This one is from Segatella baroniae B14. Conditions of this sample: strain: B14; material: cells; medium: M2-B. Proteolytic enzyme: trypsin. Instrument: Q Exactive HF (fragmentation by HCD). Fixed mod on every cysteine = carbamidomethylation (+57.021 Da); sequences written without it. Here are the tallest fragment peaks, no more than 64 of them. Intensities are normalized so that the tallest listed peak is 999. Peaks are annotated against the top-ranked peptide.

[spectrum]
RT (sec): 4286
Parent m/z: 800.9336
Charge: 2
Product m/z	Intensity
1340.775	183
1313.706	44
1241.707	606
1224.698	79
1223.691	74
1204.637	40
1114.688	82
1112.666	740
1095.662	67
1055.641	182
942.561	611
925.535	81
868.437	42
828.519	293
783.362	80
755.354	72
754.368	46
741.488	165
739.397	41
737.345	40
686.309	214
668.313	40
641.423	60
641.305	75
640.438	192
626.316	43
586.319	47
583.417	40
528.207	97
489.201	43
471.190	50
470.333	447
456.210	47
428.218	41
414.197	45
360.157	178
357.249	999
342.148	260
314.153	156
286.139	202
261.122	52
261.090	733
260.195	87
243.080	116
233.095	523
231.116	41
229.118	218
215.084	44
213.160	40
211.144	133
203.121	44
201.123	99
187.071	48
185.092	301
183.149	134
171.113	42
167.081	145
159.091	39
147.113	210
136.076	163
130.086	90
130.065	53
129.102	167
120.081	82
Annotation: 147.113 is y1 +K, 260.195 is y2 +I, 357.249 is y3 +P, 470.333 is y4 +L, 583.417 is y5 +I, 640.438 is y6 +G, 741.488 is y7 +T, 828.519 is y8 +S, 942.561 is y9 +N, 1055.641 is y10 +L, 1112.666 is y11 +G, 1241.707 is y12 +E, 1340.775 is y13 +V, 261.090 is b2 +EM, 360.157 is b3 +V, 489.201 is b4 +E, 129.102 is y1-H2O, 130.086 is y1-NH3, 925.535 is y9-NH3, 1223.691 is y12-H2O, 243.080 is b2-H2O, 342.148 is b3-H2O, 471.190 is b4-H2O, 528.207 is b5-H2O, 233.095 is a2, 171.113 is internal GL, 183.149 is internal LP-CO, 187.071 is internal EG, 201.123 is internal VE-CO, 203.121 is internal MV-CO, 211.144 is internal LP, 229.118 is internal VE, 231.116 is internal MV, 286.139 is internal VEG, 414.197 is internal EGLN, 1224.698 is y12-H2O M+1
ID: EMVEGLNSTGILPIK (0.99)
Monoisotopic mass: 1599.8542 Da | Matched intensity: 79% | Backbone bonds with an ion: 13 of 14 | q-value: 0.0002 | Source protein: L-arabinose isomerase (araA, D8DYQ4) | Residues: 34-48 | Protein's organism: Segatella baroniae | Measured neutral mass: 1599.853 Da